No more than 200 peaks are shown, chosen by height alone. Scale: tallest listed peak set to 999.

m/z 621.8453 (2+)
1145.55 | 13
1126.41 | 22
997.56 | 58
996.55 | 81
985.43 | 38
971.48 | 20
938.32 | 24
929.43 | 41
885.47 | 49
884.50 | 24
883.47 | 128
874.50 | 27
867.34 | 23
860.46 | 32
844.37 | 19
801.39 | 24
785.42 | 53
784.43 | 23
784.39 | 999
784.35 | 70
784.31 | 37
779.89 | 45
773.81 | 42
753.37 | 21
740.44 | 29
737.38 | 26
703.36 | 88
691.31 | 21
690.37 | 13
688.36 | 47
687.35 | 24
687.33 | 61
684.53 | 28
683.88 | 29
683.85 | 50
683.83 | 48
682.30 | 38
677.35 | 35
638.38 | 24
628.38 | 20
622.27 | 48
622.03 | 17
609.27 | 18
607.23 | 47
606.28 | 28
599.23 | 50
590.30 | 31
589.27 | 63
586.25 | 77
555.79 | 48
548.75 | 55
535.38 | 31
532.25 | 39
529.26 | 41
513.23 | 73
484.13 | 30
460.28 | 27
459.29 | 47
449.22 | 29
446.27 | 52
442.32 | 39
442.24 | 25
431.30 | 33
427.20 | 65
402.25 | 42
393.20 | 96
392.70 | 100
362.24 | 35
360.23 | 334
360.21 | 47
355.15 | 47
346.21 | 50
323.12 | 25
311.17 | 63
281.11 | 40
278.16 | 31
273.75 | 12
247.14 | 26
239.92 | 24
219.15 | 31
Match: FVIVPAGSAEPR [strong]
PTMs: none
Molecular formula: C57H91N15O16
Matched intensity: 44%
Backbone bonds with an ion: 4 of 11
Source protein: Cyanophycinase (CCNA_00613, A0A0H3C454)
Location: 99-110
Protein's organism: Caulobacter vibrioides
Measured neutral mass: 1241.676 Da
Residues the ladder does not order: F1-V2, A6-R12
Peak assignments: 219.15 is a2 | 360.23 is b3 | 392.70 is y8^2 | 393.20 is y8^2+i | 442.24 is y9^2 | 459.29 is b4 | 513.23 is internal-PAGSAE | 687.35 is y7 | 784.39 is y8 | 883.47 is y9 | 996.55 is y10 | 997.56 is y10+i

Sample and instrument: The specimen is from Caulobacter vibrioides NA1000. Conditions of this sample: strain: NA1000; medium: PYE. Protease: trypsin. Run on timsTOF Pro.